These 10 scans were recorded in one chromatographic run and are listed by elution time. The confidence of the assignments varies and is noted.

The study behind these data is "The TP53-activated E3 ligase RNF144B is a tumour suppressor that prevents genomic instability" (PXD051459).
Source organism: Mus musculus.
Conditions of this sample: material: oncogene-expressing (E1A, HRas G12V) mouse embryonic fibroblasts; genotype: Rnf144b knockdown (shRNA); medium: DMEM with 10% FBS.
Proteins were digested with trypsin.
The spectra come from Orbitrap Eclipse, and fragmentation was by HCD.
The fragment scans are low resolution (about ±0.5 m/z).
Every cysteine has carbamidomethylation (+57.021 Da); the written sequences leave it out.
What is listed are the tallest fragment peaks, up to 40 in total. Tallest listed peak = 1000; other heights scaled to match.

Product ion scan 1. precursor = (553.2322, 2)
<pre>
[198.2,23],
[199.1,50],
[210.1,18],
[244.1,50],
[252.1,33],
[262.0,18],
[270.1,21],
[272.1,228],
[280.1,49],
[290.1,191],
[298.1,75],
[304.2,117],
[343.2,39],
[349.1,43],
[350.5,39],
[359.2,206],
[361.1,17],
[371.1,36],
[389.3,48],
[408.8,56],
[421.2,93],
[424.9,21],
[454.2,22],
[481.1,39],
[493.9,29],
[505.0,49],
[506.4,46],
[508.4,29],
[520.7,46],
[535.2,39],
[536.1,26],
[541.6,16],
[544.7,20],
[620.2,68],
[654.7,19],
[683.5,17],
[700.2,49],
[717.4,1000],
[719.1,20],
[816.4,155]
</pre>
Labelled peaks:
| m/z | ion |
|---|---|
| 272.1 | b2-H2O |
| 290.1 | b2 |
| 304.2 | y2 |
| 359.2 | y6++ |
| 371.1 | b3-H2O |
| 389.3 | b3 |
| 408.8 | y7++ |
| 506.4 | y4 |
| 620.2 | y5 |
| 717.4 | y6 |
| 816.4 | y7 |
Peptide call: ECVPNSN[Deamidated]ER
Conf.: moderate, 75%
Competing matches: ECVPN[Deamidated]SNER (very weak, 20%)
Too few site-determining ions to place the modification firmly.
Measured neutral mass: 1104.450 Da

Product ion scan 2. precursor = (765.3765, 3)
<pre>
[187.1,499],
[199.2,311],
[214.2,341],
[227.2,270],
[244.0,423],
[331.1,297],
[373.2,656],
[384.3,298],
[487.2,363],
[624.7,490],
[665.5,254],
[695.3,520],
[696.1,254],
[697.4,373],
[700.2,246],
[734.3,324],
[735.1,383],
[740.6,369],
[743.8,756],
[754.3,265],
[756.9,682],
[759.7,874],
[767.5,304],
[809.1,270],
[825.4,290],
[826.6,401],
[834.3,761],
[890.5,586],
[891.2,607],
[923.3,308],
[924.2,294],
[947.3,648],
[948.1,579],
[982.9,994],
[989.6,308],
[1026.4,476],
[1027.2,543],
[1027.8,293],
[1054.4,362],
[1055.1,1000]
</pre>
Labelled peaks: nothing assigned
Peptide call: not identified
Measured neutral mass: 2293.108 Da

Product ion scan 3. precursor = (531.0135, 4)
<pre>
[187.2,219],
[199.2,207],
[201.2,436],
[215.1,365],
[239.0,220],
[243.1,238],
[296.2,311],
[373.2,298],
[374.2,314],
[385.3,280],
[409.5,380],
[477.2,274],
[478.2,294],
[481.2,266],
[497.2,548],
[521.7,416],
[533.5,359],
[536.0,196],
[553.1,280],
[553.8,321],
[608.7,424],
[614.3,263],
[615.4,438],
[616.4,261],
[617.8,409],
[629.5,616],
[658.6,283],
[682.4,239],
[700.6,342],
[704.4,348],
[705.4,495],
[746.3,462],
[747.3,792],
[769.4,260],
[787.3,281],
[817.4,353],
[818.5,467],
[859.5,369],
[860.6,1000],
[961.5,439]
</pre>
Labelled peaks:
| m/z | ion |
|---|---|
| 478.2 | y8++ |
| 481.2 | b9++ |
| 536.0 | y9++ |
| 705.4 | y6 |
| 747.3 | b7 |
| 818.5 | y7 |
| 961.5 | b9 |
Peptide call: ACGSIEELTSDHISMVIQK at M+3
Conf.: strong, 90%
Measured neutral mass: 2120.025 Da (M+3 peak) | Residues the ladder does not order: A1-E7, L8-T9, S14-K19

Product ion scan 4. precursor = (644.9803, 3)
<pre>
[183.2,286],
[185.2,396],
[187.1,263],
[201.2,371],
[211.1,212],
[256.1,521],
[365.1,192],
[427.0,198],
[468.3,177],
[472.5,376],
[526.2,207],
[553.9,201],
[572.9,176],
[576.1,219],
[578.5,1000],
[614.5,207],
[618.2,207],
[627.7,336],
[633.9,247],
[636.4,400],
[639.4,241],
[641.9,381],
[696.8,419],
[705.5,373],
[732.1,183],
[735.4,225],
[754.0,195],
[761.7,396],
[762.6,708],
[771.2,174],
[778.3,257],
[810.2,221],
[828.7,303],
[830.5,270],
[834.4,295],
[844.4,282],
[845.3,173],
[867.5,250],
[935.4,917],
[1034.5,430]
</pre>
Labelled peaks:
| m/z | ion |
|---|---|
| 365.1 | y6++ or b7++ |
| 526.2 | b5-H2O |
| 639.4 | b6-H2O |
| 810.2 | y15++ |
| 830.5 | y7 |
Peptide call: ELAETIASDDGTVDPRSR at M+1
Conf.: weak, 40%
Measured neutral mass: 1931.919 Da (M+1 peak)

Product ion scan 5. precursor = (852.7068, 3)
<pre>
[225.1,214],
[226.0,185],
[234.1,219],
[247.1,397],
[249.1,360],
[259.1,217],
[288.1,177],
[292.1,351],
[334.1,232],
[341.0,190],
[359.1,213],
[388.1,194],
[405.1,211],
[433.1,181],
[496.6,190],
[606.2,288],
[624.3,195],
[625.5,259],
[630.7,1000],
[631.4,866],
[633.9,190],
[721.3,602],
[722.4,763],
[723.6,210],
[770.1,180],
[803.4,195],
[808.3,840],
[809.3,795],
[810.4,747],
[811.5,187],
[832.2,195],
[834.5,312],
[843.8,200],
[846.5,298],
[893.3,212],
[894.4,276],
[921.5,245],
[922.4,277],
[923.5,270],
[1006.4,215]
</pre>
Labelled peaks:
| m/z | ion |
|---|---|
| 606.2 | y5-H2O |
| 624.3 | y5 |
| 630.7 | y11++ |
| 808.3 | y7 |
| 832.2 | y14++ |
| 846.5 | precursor-H2O+++ |
| 893.3 | b8 |
| 1006.4 | b9 |
Peptide call: NEIHGDNLLECPPEELACDSDK at M+1
Conf.: moderate, 65%
Measured neutral mass: 2555.099 Da (M+1 peak)

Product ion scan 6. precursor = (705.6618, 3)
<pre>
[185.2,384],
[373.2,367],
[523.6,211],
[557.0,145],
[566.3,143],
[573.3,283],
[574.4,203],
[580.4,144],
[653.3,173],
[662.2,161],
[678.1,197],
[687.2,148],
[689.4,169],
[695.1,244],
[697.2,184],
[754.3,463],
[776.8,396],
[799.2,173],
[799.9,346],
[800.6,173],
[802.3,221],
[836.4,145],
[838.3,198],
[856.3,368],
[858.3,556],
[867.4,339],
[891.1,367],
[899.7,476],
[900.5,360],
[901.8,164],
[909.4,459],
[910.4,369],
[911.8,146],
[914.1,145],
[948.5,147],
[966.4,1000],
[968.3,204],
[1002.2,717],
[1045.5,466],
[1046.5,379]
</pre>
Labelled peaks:
| m/z | ion |
|---|---|
| 678.1 | b7-NH3 |
| 695.1 | b7 |
| 754.3 | y14++ |
| 799.2 | b16++ |
| 899.7 | y17++ |
| 909.4 | y7 |
| 966.4 | y8 |
Peptide call: SNDGAYSLVLAGGFEDEVDR at M+1
Conf.: weak, 40%
Measured neutral mass: 2113.964 Da (M+1 peak)

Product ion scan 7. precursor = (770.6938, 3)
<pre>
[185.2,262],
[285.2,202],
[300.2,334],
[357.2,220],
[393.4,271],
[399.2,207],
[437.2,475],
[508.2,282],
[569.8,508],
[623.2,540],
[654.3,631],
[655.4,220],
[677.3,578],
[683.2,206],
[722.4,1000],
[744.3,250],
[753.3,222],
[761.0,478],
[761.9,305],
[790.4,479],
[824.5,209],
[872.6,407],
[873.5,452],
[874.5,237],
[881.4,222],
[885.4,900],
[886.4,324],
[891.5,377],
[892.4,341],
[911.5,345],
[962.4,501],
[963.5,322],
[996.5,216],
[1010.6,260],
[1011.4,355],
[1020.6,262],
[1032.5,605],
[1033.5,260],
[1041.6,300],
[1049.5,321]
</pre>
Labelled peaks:
| m/z | ion |
|---|---|
| 393.4 | y3 |
| 508.2 | y4 |
| 623.2 | y5 |
| 677.3 | b5 |
| 722.4 | y6 |
| 761.0 | y13++ |
| 790.4 | b6 |
| 873.5 | b7-H2O |
| 874.5 | b7-H2O isotope |
| 885.4 | y7 |
| 886.4 | y7 isotope |
| 891.5 | b7 |
| 962.4 | b8 |
| 963.5 | b8 isotope |
| 1032.5 | y8 |
| 1033.5 | y8 isotope |
| 1049.5 | b9 |
Peptide call: REYLDLTASNN[Deamidated]FYVDDFAR
Conf.: moderate, 65%
Competing matches: REYLDLTASN[Deamidated]NFYVDDFAR (very weak, 30%)
Too few site-determining ions to place the modification firmly.
Measured neutral mass: 2309.060 Da

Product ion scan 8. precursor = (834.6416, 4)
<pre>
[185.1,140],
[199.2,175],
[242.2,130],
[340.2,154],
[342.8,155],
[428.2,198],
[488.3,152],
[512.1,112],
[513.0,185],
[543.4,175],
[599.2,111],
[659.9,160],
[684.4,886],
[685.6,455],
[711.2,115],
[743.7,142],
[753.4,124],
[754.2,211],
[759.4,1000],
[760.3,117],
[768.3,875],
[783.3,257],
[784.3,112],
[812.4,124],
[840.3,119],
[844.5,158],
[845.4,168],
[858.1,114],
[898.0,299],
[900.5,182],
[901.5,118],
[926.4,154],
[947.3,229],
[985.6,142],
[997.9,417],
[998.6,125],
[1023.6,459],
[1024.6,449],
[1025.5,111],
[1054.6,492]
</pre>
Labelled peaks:
| m/z | ion |
|---|---|
| 185.1 | b2 |
| 242.2 | b3 |
| 342.8 | y6++ |
| 488.3 | y4 |
| 684.4 | y6 |
| 812.4 | y7 |
| 926.4 | y8 |
| 1023.6 | y9 |
Peptide call: ALGALVDNCAPGLCPDWEAWDPNQPVQNAR at M+1
Conf.: strong, 90%
Measured neutral mass: 3334.537 Da (M+1 peak) | Residues the ladder does not order: A1-L2, A4-D21, P25-V26, Q27-R30

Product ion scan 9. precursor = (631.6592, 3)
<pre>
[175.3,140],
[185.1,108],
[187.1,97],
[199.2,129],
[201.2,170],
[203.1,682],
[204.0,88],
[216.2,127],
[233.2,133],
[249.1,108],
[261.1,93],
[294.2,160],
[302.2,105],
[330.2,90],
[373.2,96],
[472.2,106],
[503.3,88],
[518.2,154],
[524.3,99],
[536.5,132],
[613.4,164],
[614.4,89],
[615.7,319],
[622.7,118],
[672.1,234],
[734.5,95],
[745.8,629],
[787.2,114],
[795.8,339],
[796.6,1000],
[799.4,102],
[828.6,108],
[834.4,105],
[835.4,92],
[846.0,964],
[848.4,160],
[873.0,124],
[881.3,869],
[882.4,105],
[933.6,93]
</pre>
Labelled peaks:
| m/z | ion |
|---|---|
| 185.1 | y2-H2O |
| 201.2 | b2 |
| 203.1 | y2 |
| 302.2 | y3 or b3 |
| 373.2 | y4 |
| 615.7 | b14++ |
| 796.6 | b18++ |
| 834.4 | y9 |
| 846.0 | b19++ |
Peptide call: LSTTGSSDGGVPVAPPPAVPS
Conf.: weak, 40%
Measured neutral mass: 1891.956 Da

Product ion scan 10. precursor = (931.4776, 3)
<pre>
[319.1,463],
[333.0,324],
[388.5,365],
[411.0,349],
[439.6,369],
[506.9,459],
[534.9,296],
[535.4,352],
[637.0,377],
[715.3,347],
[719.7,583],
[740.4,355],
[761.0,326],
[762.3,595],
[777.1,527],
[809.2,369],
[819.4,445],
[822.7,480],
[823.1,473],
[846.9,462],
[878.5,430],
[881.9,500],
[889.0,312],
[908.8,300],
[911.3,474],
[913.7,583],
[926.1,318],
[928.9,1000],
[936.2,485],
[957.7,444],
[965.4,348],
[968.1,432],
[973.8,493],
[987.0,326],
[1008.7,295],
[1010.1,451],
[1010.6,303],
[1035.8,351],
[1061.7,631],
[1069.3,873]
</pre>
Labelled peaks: nothing assigned
Peptide call: none found
Measured neutral mass: 2791.411 Da